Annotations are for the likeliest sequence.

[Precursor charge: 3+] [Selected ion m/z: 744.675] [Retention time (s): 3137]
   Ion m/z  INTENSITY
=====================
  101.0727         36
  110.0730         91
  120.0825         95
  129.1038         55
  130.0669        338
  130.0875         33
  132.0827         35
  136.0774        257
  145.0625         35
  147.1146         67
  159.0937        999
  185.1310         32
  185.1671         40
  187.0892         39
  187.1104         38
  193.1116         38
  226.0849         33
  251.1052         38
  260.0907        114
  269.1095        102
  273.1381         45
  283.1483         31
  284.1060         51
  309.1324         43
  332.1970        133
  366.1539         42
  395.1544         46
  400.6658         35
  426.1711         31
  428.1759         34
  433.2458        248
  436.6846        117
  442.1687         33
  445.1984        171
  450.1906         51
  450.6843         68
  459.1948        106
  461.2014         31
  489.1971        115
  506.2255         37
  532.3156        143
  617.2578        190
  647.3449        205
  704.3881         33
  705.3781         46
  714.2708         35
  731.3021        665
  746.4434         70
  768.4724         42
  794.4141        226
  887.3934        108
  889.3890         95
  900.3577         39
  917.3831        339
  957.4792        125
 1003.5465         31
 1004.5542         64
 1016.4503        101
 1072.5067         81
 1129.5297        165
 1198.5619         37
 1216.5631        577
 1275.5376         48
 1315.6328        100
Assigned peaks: y1 +K (147.1146) | y3 +GQ (332.1970) | y4 +T (433.2458) | y5 +V (532.3156) | y6 +D (647.3449) | y7 +F (794.4141) | y8 +Y (957.4792) | y9 +D (1072.5067) | y10 +G (1129.5297) | y11 +S (1216.5631) | y12 +V (1315.6328) | b2 +HM (269.1095) | b4 +GY (489.1971) | b5 +Q (617.2578) | b5^2+ (309.1324) | b6 +N (731.3021) | b6^2+ (366.1539) | b7 +W (917.3831) | b7^2+ (459.1948) | b8 +V (1016.4503) | b11 +SGD (1275.5376) | y1-18 (129.1038) | y1-17 (130.0875) | y11-18 (1198.5619) | b6-17 (714.2708) | b7-17 (900.3577) | b7-18^2+ (450.1906) | b7-17^2+ (450.6843) | a4 (461.2014) | a7 (889.3890) | int SG (145.0625) | int VS (187.1104) | int SGD (260.0907) | int DYF (426.1711) | imm Q (101.0727) | imm H (110.0730) | imm F (120.0825) | imm Y (136.0774) | imm W (159.0937)
Peptide call: HMGYQNWVSGDYFDVTGQK
How sure: 99%
Modifications: none
Elemental formula: C100H138N26O31S
Monoisotopic mass: 2230.9742 Da
Explained intensity: 79%
Backbone bonds with an ion: 15 of 18
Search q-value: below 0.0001
Measured neutral mass: 2231.003 Da

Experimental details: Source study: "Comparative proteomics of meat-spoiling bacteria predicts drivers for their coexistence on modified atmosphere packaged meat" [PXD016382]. Sample details: material: bacterial cells; medium: meat simulation medium; time: exponential growth phase. Protease for the digest: trypsin. Acquisition details: instrument Q Exactive HF-X, fragmentation HCD.